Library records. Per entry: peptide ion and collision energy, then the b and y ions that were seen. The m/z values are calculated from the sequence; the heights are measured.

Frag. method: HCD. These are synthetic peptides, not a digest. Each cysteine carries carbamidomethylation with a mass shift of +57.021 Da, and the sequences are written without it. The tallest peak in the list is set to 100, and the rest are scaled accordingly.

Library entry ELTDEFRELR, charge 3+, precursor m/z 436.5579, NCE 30
175.119,5 "y1";243.134,1 "b2";287.177,2 "y4++";288.203,11 "y2";360.711,18 "y5++";417.246,2 "y3";425.233,32 "y6++";482.746,48 "y7++";
533.270,100 "y8++";589.812,6 "y9++";891.421,1 "b7"

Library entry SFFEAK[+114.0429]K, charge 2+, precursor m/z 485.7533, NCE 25
147.113,9 "y1";235.108,37 "b2";368.703,27 "y5++";382.176,6 "b3";389.251,8 "y2";442.237,6 "y6++";460.288,26 "y3";511.219,3 "b4";
589.330,33 "y4";736.399,100 "y5";824.394,4 "b6"

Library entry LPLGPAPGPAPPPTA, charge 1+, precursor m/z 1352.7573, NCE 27
385.208,5 "y4";482.261,51 "y5";549.340,8 "b6";703.414,9 "b8";804.425,79 "y9";871.504,100 "b10";968.556,15 "b11";972.515,13 "y11";
1029.536,13 "y12";1239.673,6 "y14"

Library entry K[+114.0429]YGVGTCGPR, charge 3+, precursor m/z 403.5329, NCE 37
136.074,52 "imm(Y)";136.589,7 "y2++";175.119,64 "y1";245.116,6 "y4++";272.172,29 "y2";329.193,100 "y3";406.208,27 "b2";463.230,47 "b3";
489.224,93 "y4";562.298,6 "b4";590.271,17 "y5";619.320,6 "b5";647.293,55 "y6";803.383,6 "y8"

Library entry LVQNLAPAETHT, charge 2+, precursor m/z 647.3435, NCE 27
213.160,23 "b2";257.124,11 "y2";328.156,7 "y6++";341.218,27 "b3";358.172,12 "y3";363.674,2 "y7++";455.261,21 "b4";487.215,5 "y4";
541.267,25 "y10++";558.252,4 "y5";568.345,23 "b5";587.814,2 "b11++";590.801,2 "y11++";639.382,8 "b6";655.305,100 "y6";726.342,64 "y7";
839.426,13 "y8";953.469,22 "y9";1081.527,9 "y10"